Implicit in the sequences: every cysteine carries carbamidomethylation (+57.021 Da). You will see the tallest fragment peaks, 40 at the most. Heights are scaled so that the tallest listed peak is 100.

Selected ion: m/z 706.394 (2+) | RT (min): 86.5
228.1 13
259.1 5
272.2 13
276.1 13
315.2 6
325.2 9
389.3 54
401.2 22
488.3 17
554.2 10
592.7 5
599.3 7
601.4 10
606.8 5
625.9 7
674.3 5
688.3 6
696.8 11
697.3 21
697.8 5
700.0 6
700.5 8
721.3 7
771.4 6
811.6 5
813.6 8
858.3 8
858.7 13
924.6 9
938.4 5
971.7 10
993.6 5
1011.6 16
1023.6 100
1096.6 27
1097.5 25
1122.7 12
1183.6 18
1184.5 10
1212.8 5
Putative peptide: AQQLISAVLSEPR (99%)
Theoretical neutral mass: 1410.7831 Da
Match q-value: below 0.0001
Source protein: K Homology domain-containing protein (AB1Y20_010842, A0AB34IPN5)
Species: Prymnesium parvum
Residues the ladder does not order: A1-Q2, Q3-L4, P12-R13
Identified fragments:
272.2  y2
401.2  y3
488.3  y4
554.2  b5
601.4  y5
606.8  y11^2
697.3  p-18^2
700.5  y6
771.4  y7
811.6  b8
858.7  y8
924.6  b9
971.7  y9
993.6  b10-18
1011.6  b10
1122.7  b11-18
1212.8  y11

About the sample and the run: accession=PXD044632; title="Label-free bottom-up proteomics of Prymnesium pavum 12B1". The specimen is from Prymnesium parvum. Recorded for this sample: strain: 12B1; material: lyophilized cell pellet; extract: tryptic peptides (urea/SDS lysate). Proteins were subjected to digestion with trypsin. Fragment spectra were generated by CID and measured on Orbitrap Fusion. Fragments were measured at unit resolution, so match them within 0.5 m/z.